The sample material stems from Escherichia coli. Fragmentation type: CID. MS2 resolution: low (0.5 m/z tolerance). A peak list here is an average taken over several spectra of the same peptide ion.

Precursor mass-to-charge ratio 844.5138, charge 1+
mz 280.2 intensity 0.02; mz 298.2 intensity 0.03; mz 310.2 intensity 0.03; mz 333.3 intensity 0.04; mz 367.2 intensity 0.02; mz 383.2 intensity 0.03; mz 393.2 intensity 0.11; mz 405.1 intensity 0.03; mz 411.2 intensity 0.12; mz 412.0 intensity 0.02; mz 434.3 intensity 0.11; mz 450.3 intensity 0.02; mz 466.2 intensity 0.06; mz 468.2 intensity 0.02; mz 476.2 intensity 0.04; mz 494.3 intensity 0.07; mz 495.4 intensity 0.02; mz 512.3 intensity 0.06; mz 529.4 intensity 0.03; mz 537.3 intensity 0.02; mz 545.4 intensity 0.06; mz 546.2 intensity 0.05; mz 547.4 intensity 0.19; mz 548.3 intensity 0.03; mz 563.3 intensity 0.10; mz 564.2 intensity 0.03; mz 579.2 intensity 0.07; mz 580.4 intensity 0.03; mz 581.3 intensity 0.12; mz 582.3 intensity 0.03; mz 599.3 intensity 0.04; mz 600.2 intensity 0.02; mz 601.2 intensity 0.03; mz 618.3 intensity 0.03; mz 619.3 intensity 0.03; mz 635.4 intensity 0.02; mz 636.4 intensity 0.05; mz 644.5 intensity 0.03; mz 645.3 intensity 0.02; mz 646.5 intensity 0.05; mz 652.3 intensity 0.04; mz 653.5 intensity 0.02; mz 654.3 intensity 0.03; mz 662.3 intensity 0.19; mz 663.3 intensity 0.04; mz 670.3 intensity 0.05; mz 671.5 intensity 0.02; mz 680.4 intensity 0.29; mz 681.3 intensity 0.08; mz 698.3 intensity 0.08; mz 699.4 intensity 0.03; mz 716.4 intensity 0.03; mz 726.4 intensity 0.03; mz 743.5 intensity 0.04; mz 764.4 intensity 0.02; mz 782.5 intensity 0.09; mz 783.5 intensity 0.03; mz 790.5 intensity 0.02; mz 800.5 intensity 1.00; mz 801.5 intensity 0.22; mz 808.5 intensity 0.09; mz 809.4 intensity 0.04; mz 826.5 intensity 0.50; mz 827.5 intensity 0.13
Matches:
#1 TPVLTSVK - high
Modifications: none; Bonds covered: 2 of 7
Fragment assignments: 434.3 [y4]; 547.4 [y5 +L]; 411.2 [b4]; 393.2 [b4-H2O]; 581.3 [b6-H2O]; 680.4 [b7-H2O]; 826.5 [parent-H2O]; 548.3 [y5+i]; 582.3 [b6-H2O+i]; 681.3 [b7-H2O+i]